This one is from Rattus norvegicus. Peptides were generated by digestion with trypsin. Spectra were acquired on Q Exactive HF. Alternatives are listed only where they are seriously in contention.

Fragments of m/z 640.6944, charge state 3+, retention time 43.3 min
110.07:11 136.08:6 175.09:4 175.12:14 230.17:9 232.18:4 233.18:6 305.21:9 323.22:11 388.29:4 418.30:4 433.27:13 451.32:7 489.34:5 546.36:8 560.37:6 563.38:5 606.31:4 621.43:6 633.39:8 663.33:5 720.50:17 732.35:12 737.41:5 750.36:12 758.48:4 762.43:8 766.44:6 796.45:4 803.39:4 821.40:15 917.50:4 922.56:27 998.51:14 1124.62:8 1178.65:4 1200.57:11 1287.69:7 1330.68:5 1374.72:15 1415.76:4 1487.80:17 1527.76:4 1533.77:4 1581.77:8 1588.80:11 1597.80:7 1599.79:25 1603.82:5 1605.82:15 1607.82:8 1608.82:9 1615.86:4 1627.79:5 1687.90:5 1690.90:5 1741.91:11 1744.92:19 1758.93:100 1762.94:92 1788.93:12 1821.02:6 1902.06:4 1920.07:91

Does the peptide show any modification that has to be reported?
Yes. The peptide carries the following: a TMTpro tag on the N-terminus and a TMTpro tag on K10.

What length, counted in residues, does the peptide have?
The peptide is 11 residues long.

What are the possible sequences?
(tmtpro)-QLSYSDSDLK(tmtpro)R [confident, 99%]

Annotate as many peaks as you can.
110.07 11 unknown
136.08 6 imm Y
175.09 4 unknown
175.12 14 y1
230.17 9 unknown
232.18 4 unknown
233.18 6 unknown
305.21 9 whole tag
323.22 11 unknown
388.29 4 unknown
418.30 4 unknown
433.27 13 b1
451.32 7 unknown
489.34 5 unknown
546.36 8 b2
560.37 6 unknown
563.38 5 unknown
606.31 4 unknown
621.43 6 unknown
633.39 8 b3
663.33 5 unknown
720.50 17 y3
732.35 12 unknown
737.41 5 unknown
750.36 12 unknown
758.48 4 unknown
762.43 8 unknown
766.44 6 unknown
796.45 4 b4
803.39 4 unknown
821.40 15 unknown
917.50 4 unknown
922.56 27 y5
998.51 14 b6
1124.62 8 y7
1178.65 4 unknown
1200.57 11 b8
1287.69 7 y8
1330.68 5 unknown
1374.72 15 y9
1415.76 4 unknown
1487.80 17 y10
1527.76 4 unknown
1533.77 4 unknown
1581.77 8 unknown
1588.80 11 unknown
1597.80 7 unknown
1599.79 25 unknown
1603.82 5 unknown
1605.82 15 unknown
1607.82 8 unknown
1608.82 9 unknown
1615.86 4 unknown
1627.79 5 unknown
1687.90 5 unknown
1690.90 5 unknown
1741.91 11 unknown
1744.92 19 unknown
1758.93 100 unknown
1762.94 92 unknown
1788.93 12 unknown
1821.02 6 unknown
1902.06 4 unknown
1920.07 91 p

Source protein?
Protein tyrosine phosphatase domain-containing protein 1 (Ptpdc1, A6J6Y8), residues 438 to 448.

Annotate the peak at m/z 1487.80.
The signal at m/z 1487.80 corresponds to y10, namely the last 10 residues (LSYSDSDLKR), charge 1+.

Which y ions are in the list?
y1, y3, y5, y7, y8, y9 and y10.